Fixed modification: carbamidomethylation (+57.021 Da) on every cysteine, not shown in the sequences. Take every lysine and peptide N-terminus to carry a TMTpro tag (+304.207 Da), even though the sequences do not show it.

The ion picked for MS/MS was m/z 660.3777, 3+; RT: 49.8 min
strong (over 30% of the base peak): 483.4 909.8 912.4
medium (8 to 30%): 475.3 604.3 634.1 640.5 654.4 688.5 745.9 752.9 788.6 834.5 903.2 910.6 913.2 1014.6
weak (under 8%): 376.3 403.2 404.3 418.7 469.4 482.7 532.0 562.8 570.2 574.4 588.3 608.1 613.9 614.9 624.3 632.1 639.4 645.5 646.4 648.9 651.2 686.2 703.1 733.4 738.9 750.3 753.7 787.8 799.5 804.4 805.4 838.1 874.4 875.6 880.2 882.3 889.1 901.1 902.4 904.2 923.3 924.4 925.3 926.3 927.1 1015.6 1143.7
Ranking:
#1 VKEPIAEEYHR	almost certain
Modified residues: only the fixed ones
Molecular formula: C77[13C]14H145N19[15N]4O25
Theoretical neutral mass: 1978.1133 Da
Precursor error: -1.0 ppm
Intensity explained: 30%
Cleavages seen: 9 of 10
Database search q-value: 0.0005
Protein match: Alanine dehydrogenase (ald, A0A5P2AZD2)
Position in protein: 74-84
Protein's organism: Streptomyces venezuelae
Neutral mass: 1978.111 Da
Peak annotations: b3++ = 483.4, b10++ = 903.2, y8 = 1014.6, b8++ = 752.9, b9++ = 834.5, b7++ = 688.5, y10++ = 788.6, precursor-H2O+++ = 654.4, y4 = 604.3, y3 = 475.3, y8 M+1 = 1015.6, y6 = 804.4, b1 = 404.3, y5 = 733.4, y9 = 1143.7, y6 M+1 = 805.4

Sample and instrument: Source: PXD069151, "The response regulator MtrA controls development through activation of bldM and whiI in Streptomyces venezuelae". The biological source of the sample is Streptomyces venezuelae. Experimental condition: strain: NRRL B-65442; material: mycelium from agar colonies; time: 5 days; mixed channels: wild type and mtrA deletion, each on MYM agar and R2YE agar; genome: NZ_CP018074.1. Proteins were proteolysed with trypsin. Instrument: Orbitrap Eclipse (fragmentation by CID). Fragment tolerance: 0.5 m/z.